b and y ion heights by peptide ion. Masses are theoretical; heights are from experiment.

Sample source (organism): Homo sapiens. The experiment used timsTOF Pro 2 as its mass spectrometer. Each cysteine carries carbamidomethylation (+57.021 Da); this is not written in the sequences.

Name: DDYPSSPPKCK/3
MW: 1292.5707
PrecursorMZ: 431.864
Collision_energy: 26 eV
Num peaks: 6
394.124 70 b3
402.208 100 y7^2+
532.291 61 y4
629.344 90 y5
716.376 50 y6
803.408 77 y7

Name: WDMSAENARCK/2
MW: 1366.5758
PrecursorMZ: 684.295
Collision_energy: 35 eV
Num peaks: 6
302.114 77 b2
534.282 100 y4
648.325 69 y5
777.367 84 y6
935.436 61 y8
1066.477 50 y9

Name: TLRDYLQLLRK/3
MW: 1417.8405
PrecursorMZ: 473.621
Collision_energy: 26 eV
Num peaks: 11
303.214 96 y2
371.240 100 b3
416.298 53 y3
486.267 33 b4
524.811 64 y8^2+
529.382 94 y4
649.330 75 b5
657.441 29 y5
762.414 72 b6
770.525 81 y6
890.473 43 b7